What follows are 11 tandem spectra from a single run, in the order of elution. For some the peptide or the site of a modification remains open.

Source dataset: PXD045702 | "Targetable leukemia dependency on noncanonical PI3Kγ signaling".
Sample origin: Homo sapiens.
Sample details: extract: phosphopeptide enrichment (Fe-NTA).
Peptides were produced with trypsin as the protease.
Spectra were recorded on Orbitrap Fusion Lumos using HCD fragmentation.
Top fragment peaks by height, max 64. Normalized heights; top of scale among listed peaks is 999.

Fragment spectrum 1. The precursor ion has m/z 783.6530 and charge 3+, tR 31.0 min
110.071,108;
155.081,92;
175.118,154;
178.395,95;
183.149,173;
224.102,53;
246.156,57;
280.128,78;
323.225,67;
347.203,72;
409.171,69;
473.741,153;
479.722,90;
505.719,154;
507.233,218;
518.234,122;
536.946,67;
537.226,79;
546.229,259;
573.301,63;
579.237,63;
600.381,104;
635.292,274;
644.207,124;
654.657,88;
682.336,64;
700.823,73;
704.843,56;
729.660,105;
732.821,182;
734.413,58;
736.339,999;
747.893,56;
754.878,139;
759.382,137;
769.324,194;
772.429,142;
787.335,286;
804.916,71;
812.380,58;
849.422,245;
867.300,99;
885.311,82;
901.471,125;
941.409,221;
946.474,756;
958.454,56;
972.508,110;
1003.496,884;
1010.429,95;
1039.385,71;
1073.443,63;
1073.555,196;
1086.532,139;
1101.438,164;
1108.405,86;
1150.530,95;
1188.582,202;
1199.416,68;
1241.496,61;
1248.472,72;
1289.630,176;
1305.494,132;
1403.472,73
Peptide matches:
* (+42.01)-AS(+79.97)PEHPGSPGC(+57.02)M(+15.99)GPITQC(+57.02)TAR (confidence 0.99)
Molecular formula: C91H146N29O36PS3 | Monoisotopic mass: 2347.9385 Da | Bonds covered: 13 of 20 | Protein match: Sorting nexin-20 (SNX20, Q7Z614)
Fragment matches: 110.071 is Imm-H; 155.081 is int(PG); 175.118 is y1; 246.156 is y2; 280.128 is b3-98; 347.203 is y3; 409.171 is b4-98; 473.741 is y8^2; 507.233 is y4; 518.234 is int(PEHPG); 546.229 is b5-98; 635.292 is y5; 644.207 is b5; 700.823 is y13-64^2; 732.821 is y13^2; 736.339 is y6; 787.335 is b8-98; 849.422 is y7; 867.300 is b8-18; 885.311 is b8; 941.409 is b10-98; 946.474 is y8; 1003.496 is y9; 1039.385 is b10; 1086.532 is y10-64; 1101.438 is b11-98; 1150.530 is y10; 1199.416 is b11; 1248.472 is b12-98; 1305.494 is b13-98; 1403.472 is b13

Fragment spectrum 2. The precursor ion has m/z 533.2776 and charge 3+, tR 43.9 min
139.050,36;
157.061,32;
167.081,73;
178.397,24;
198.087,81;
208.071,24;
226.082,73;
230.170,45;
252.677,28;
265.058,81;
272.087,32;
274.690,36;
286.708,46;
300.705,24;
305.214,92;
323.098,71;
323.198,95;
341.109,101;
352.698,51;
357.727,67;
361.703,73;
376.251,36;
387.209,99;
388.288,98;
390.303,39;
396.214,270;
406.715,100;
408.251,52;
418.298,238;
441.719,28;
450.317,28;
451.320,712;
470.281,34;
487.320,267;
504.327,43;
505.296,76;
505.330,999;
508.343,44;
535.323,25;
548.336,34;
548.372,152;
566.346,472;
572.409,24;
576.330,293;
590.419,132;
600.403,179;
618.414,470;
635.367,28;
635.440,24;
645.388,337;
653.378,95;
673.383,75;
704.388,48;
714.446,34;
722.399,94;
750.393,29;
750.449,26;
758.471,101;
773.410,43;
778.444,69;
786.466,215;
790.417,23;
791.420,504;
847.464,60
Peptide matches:
* (+304.21)-ISIC(+57.02)S(+79.97)SDK(+304.21) (confidence 0.90)
* (+304.21)-ISIC(+57.02)SS(+79.97)DK(+304.21) (confidence 0.05)
Too few site-determining ions to place the modification firmly.
Molecular formula: C52[13C]14H115N12[15N]4O24PS | Monoisotopic mass: 1596.8080 Da | Bonds covered: 7 of 7 | Protein match: Histone deacetylase 1 (HDAC1, Q13547)
Fragment matches (top candidate): 305.214 is cleaved tag; 361.703 is y4-98^2; 390.303 is a1; 418.298 is b1; 441.719 is y5-98^2; 451.320 is y1; 487.320 is b2-18; 505.330 is b2; 548.336 is y2-18; 566.346 is y2; 590.419 is a3; 600.403 is b3-18; 618.414 is b3; 635.367 is y3-18; 653.378 is y3; 722.399 is y4-98; 750.449 is a4; 778.444 is b4; 847.464 is b5-98

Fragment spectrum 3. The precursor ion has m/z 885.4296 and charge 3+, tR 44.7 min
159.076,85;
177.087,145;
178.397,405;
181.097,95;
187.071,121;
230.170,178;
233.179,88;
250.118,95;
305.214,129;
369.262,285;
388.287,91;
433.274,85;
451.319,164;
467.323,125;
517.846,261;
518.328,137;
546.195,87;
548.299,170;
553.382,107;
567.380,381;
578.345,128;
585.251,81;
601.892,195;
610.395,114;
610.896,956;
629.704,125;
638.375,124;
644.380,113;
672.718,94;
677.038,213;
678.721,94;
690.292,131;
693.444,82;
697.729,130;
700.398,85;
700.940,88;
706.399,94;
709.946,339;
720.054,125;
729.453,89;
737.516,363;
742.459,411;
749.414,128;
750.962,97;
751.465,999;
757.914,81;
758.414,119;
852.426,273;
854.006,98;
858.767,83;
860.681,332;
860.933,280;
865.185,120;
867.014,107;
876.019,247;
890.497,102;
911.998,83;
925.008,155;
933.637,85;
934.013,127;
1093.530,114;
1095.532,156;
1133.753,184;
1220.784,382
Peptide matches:
* (+304.21)-K(+304.21)PVTVSPTT(+79.97)PTS(+79.97)PTEGEAS (confidence 0.55)
* (+304.21)-K(+304.21)PVTVSPTT(+79.97)PT(+79.97)SPTEGEAS (confidence 0.30)
* (+304.21)-K(+304.21)PVTVSPT(+79.97)TPTS(+79.97)PTEGEAS (confidence 0.05)
Too few site-determining ions to place the modification firmly.
Protein match: Cytoplasmic dynein 1 light intermediate chain 1 (DYNC1LI1, Q9Y6G9)
Fragment matches (top candidate): 159.076 is y2-18; 177.087 is y2; 187.071 is int(EG); 305.214 is cleaved tag; 369.262 is b1^2; 467.323 is b3^2; 517.846 is b4^2; 567.380 is b5^2; 585.251 is int(PTEGEA); 601.892 is b6-18^2; 610.896 is b6^2; 690.292 is y7; 700.940 is b8-18^2; 709.946 is b8^2; 737.516 is b1; 751.465 is b9-98^2; 890.497 is b11-18^2; 933.637 is b3; 934.013 is b12-98^2; 1133.753 is b5; 1220.784 is b6

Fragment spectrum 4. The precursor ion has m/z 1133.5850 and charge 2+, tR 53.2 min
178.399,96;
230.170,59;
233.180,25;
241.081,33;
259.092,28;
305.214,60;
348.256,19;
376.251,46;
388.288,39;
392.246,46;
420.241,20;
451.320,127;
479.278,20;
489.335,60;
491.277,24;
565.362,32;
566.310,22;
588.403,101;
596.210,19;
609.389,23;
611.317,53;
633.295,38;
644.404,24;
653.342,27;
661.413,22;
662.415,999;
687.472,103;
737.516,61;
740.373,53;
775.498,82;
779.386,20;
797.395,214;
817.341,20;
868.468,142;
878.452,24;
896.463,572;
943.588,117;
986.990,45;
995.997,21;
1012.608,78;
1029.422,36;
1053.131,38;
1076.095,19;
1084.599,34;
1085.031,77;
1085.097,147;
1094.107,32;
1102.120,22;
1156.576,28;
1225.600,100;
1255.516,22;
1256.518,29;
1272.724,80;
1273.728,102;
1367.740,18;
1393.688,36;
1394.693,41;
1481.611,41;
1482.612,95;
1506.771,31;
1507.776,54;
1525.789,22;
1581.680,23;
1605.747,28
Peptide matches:
* (+304.21)-SSSSSGVPYS(+79.97)PAIPNK(+304.21) (confidence 0.99)
Molecular formula: C84[13C]14H159N20[15N]4O34P | Monoisotopic mass: 2265.1539 Da | Bonds covered: 13 of 15 | Protein match: Exocyst complex component 7 (EXOC7, Q9UPT5)
Fragment matches: 305.214 is cleaved tag; 392.246 is b1; 451.320 is y1; 479.278 is b2; 565.362 is y2; 566.310 is b3; 596.210 is int(PYS(+79.97)PA); 644.404 is y3-18; 653.342 is b4; 662.415 is y3; 740.373 is b5; 775.498 is y4; 779.386 is b6-18; 797.395 is b6; 868.468 is a7; 878.452 is b7-18; 896.463 is b7; 943.588 is y6; 1012.608 is y7-98; 1084.599 is precursor-98^2; 1156.576 is b9; 1225.600 is b10-98; 1272.724 is y9-98; 1273.728 is y9-98 isotope; 1393.688 is b12-98; 1394.693 is b12-98 isotope; 1506.771 is b13-98; 1507.776 is b13-98 isotope

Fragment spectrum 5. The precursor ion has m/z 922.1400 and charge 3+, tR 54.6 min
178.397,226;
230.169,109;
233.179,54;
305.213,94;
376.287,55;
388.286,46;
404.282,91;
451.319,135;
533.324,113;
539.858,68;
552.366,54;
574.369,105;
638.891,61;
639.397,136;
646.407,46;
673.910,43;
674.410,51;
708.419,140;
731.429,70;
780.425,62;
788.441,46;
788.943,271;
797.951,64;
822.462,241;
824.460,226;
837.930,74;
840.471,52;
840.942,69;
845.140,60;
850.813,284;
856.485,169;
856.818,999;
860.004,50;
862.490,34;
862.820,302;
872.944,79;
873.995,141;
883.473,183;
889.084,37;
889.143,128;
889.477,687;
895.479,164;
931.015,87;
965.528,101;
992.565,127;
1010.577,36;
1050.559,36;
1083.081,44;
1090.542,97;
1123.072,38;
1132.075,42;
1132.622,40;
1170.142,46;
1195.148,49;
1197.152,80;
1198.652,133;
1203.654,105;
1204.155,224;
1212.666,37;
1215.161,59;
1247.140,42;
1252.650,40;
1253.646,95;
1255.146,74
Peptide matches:
* (+304.21)-VELK(+304.21)S(+79.97)EANDAVNS(+79.97)STK(+304.21) (confidence 0.95)
Molecular formula: C93[13C]21H195N23[15N]6O44P2 | Monoisotopic mass: 2763.3915 Da | Bonds covered: 9 of 15 | Protein match: Protein CASC3 (CASC3, O15234)
Fragment matches: 305.213 is cleaved tag; 376.287 is a1; 404.282 is b1; 451.319 is y1; 533.324 is b2; 539.858 is b4^2; 552.366 is y2; 574.369 is b5-98^2; 638.891 is b6-98^2; 639.397 is y3; 646.407 is b3; 674.410 is b7-98^2; 708.419 is y4-98; 731.429 is b8-98^2; 780.425 is b8^2; 788.943 is b9-98^2; 822.462 is y5-98; 824.460 is b10-98^2; 837.930 is b9^2; 873.995 is b11-98^2; 889.477 is precursor-98^3; 931.015 is b12-98^2; 992.565 is y7-98; 1090.542 is y7; 1132.075 is y15-98^2

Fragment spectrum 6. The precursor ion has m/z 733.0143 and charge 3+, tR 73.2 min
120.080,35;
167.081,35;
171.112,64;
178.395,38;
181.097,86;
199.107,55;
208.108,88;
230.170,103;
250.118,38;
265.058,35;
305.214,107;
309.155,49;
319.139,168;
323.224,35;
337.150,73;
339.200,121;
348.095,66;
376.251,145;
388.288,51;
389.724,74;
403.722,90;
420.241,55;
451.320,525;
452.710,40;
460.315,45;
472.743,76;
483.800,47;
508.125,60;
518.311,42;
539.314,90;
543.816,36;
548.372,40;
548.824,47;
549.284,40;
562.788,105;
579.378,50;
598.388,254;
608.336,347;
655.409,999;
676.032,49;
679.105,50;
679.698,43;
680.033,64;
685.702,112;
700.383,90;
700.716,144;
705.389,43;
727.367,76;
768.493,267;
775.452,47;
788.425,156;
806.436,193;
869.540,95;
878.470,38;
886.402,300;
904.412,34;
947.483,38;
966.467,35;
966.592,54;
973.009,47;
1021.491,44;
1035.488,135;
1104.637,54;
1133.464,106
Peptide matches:
* (+304.21)-AYS(+79.97)PTC(+57.02)S(+79.97)PTLGFK(+304.21) (confidence 0.99)
Molecular formula: C80[13C]14H149N17[15N]4O32P2S | Monoisotopic mass: 2196.0225 Da | Bonds covered: 9 of 12 | Protein match: Transcription factor Gibbin (AHDC1, Q5TGY3)
Fragment matches: 120.080 is Imm-F; 171.112 is int(LG); 181.097 is int(PT-18); 199.107 is int(PT); 265.058 is int(S(+79.97)P); 305.214 is cleaved tag; 376.251 is b1; 451.320 is y1; 483.800 is y6^2; 518.311 is y7-98^2; 539.314 is b2; 598.388 is y2; 608.336 is b3-98; 655.409 is y3; 705.389 is b4-98; 768.493 is y4; 806.436 is b5-98; 869.540 is y5; 886.402 is b5-18; 904.412 is b5; 966.467 is b6-98; 966.592 is y6; 1133.464 is b7-98

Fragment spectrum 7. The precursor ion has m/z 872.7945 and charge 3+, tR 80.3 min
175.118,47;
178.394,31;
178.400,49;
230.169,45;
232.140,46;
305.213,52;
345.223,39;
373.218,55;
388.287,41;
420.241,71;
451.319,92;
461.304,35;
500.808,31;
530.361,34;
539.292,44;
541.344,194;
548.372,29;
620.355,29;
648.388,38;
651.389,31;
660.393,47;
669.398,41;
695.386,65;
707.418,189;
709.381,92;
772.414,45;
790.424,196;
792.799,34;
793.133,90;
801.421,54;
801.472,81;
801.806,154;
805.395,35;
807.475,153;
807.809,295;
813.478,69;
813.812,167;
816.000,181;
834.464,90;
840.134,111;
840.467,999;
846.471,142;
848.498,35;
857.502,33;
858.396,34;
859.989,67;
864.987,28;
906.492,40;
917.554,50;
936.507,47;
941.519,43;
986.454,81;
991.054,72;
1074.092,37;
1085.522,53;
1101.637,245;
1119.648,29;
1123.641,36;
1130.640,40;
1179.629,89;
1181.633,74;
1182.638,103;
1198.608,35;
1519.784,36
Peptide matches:
* (+304.21)-DLSTS(+79.97)PK(+304.21)PSPIPS(+79.97)PVLGR (confidence 0.95)
Molecular formula: C98[13C]14H190N24[15N]4O38P2 | Monoisotopic mass: 2615.3622 Da | Bonds covered: 10 of 17 | Protein match: EH domain-binding protein 1 (EHBP1, Q8NDI1)
Fragment matches: 175.118 is y1; 232.140 is y2; 305.213 is cleaved tag; 345.223 is y3; 420.241 is b1; 541.344 is y5; 620.355 is b3; 660.393 is b7-98^2; 707.418 is y7-98; 709.381 is b7^2; 790.424 is b5-98; 801.421 is b9^2; 805.395 is y7; 816.000 is y13-98^2; 840.134 is precursor-98^3; 857.502 is b11-98^2; 864.987 is y13^2; 906.492 is b11^2; 917.554 is y9-98; 1101.637 is y11-98

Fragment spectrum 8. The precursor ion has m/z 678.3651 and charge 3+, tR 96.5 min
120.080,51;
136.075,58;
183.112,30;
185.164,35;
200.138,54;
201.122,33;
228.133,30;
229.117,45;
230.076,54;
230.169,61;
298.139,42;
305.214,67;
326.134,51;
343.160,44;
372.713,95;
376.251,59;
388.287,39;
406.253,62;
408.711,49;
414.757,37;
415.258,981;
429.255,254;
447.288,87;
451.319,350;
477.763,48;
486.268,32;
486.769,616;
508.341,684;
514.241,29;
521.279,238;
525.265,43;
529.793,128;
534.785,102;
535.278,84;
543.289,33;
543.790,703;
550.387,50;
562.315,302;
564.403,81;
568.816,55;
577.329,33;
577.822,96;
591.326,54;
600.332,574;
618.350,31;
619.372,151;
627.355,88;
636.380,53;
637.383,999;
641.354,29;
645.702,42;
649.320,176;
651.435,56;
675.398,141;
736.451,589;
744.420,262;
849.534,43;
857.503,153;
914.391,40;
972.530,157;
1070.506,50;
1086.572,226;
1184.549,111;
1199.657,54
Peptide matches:
* (+304.21)-AADIS(+79.97)LDNLVEGK(+304.21) (confidence 0.99)
Molecular formula: C73[13C]14H148N17[15N]4O31P | Monoisotopic mass: 2032.0739 Da | Bonds covered: 10 of 12 | Protein match: TP53-binding protein 1 (TP53BP1, Q12888)
Fragment matches: 200.138 is int(NL-28); 201.122 is int(DI-28); 228.133 is int(NL); 229.117 is int(DI); 230.076 is int(DN); 305.214 is cleaved tag; 343.160 is int(LDN); 376.251 is b1; 447.288 is b2; 451.319 is y1; 508.341 is y2; 562.315 is b3; 619.372 is y3-18; 637.383 is y3; 645.702 is precursor-98^3; 675.398 is b4; 736.451 is y4; 744.420 is b5-98; 849.534 is y5; 857.503 is b6-98; 972.530 is b7-98; 1070.506 is b7; 1086.572 is b8-98; 1184.549 is b8; 1199.657 is b9-98

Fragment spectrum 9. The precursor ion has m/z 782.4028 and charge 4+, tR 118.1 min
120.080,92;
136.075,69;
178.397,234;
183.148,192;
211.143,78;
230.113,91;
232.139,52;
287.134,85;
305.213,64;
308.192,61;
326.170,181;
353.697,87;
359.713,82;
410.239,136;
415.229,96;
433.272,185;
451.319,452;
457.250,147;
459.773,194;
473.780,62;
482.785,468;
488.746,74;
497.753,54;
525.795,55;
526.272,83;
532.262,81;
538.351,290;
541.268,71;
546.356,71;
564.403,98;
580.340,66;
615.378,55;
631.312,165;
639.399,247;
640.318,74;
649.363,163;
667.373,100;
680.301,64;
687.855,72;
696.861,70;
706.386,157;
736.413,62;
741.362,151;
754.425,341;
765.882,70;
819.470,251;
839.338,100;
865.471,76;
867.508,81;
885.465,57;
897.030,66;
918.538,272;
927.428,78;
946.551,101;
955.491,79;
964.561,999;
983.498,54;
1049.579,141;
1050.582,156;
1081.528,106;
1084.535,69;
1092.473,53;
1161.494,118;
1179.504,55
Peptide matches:
* (+304.21)-QFS(+79.97)PTM(+15.99)SPTLSSITQGVPLDTSK(+304.21) (confidence 0.90)
Molecular formula: C121[13C]14H223N28[15N]4O47PS | Monoisotopic mass: 3125.5853 Da | Bonds covered: 10 of 22 | Protein match: CREB-regulated transcription coactivator 2 (CRTC2, Q53ET0)
Fragment matches: 120.080 is Imm-F; 183.148 is int(PL-28); 211.143 is int(PL); 230.113 is int(TQ); 287.134 is int(TQG); 305.213 is cleaved tag; 326.170 is int(PLD); 433.272 is b1; 451.319 is y1; 473.780 is y6-18^2; 482.785 is y6^2; 538.351 is y2; 580.340 is b2; 639.399 is y3; 649.363 is b3-98; 736.413 is y4-18; 754.425 is y4; 867.508 is y5; 927.428 is b5-18; 946.551 is y6-18; 964.561 is y6; 1081.528 is b7-98; 1092.473 is b6; 1161.494 is b7-18; 1179.504 is b7

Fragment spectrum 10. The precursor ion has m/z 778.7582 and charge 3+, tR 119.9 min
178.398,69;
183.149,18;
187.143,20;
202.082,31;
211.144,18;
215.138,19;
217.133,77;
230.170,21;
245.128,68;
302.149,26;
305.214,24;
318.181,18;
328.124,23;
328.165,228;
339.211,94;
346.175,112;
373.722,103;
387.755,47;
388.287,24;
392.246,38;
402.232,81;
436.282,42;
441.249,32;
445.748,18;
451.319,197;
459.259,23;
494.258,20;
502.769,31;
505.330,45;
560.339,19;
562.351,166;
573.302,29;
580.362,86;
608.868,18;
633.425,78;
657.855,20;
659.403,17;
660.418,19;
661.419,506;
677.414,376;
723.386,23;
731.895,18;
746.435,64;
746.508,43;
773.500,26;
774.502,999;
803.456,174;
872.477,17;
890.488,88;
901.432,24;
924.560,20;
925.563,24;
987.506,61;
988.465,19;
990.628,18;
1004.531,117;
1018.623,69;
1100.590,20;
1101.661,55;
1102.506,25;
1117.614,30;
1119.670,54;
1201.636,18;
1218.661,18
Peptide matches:
* (+304.21)-SLGVLPFTLNSGS(+79.97)PEK(+304.21) (confidence 0.99)
Molecular formula: C90[13C]14H171N20[15N]4O33P | Monoisotopic mass: 2333.2529 Da | Bonds covered: 13 of 15 | Protein match: Condensin-2 complex subunit D3 (NCAPD3, P42695)
Fragment matches: 183.149 is int(LP-28); 187.143 is int(TL-28); 202.082 is int(NS); 211.144 is int(LP); 215.138 is int(TL); 217.133 is int(PF-28); 245.128 is int(PF); 305.214 is cleaved tag; 328.165 is int(PFT-18); 339.211 is y3^2; 346.175 is int(PFT); 373.722 is y4-98^2; 392.246 is b1; 402.232 is y5-98^2; 445.748 is y6-98^2; 451.319 is y1; 459.259 is int(LPFT); 502.769 is y7-98^2; 505.330 is b2; 562.351 is b3; 573.302 is int(PFTLN); 580.362 is y2; 633.425 is a4; 659.403 is y3-18; 661.419 is b4; 677.414 is y3; 731.895 is y11-98^2; 746.435 is y4-98; 746.508 is a5; 774.502 is b5; 803.456 is y5-98; 890.488 is y6-98; 901.432 is y5; 988.465 is y6; 990.628 is a7; 1004.531 is y7-98; 1018.623 is b7; 1101.661 is b8-18; 1102.506 is y7; 1117.614 is y8-98; 1119.670 is b8; 1218.661 is y9-98

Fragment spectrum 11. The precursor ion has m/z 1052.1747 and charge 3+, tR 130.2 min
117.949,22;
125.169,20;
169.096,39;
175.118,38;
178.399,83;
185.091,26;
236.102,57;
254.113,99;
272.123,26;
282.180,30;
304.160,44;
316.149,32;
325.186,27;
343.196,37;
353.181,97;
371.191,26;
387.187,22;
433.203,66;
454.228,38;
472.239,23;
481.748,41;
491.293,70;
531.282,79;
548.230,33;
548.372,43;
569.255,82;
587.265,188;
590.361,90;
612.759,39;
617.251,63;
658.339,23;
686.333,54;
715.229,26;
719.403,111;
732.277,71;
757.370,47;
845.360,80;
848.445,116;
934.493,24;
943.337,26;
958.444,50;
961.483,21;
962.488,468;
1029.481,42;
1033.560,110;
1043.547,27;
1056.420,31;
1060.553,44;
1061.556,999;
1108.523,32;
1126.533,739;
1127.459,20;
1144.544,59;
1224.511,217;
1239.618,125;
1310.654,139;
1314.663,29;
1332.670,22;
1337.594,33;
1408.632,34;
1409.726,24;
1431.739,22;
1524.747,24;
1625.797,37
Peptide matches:
* (+304.21)-WVEENVPSSVTDVALPALLDS(+79.97)DEER (confidence 0.99)
Molecular formula: C128[13C]7H214N31[15N]2O51P | Monoisotopic mass: 3153.5080 Da | Bonds covered: 19 of 24 | Protein match: Transmembrane protein 87A (TMEM87A, Q8NBN3)
Fragment matches: 169.096 is int(PA); 175.118 is y1; 185.091 is int(PS); 254.113 is int(PSS-18); 272.123 is int(PSS); 282.180 is int(ALP); 304.160 is y2; 316.149 is int(VTD); 371.191 is int(VPSS); 387.187 is int(TDVA); 433.203 is y3; 472.239 is int(PSSVT); 491.293 is b1; 548.230 is y4; 587.265 is int(PSSVTD); 590.361 is b2; 612.759 is y10^2; 617.251 is y5-98; 715.229 is y5; 719.403 is b3; 732.277 is y6-98; 845.360 is y7-98; 848.445 is b4; 934.493 is a5; 943.337 is y7; 958.444 is y8-98; 962.488 is b5; 1029.481 is y9-98; 1033.560 is a6; 1043.547 is b6-18; 1056.420 is y8; 1061.556 is b6; 1126.533 is y10-98; 1127.459 is y9; 1224.511 is y10; 1239.618 is y11-98; 1310.654 is y12-98; 1314.663 is b9-18; 1332.670 is b9; 1337.594 is y11; 1408.632 is y12; 1409.726 is y13-98; 1431.739 is b10; 1524.747 is y14-98; 1625.797 is y15-98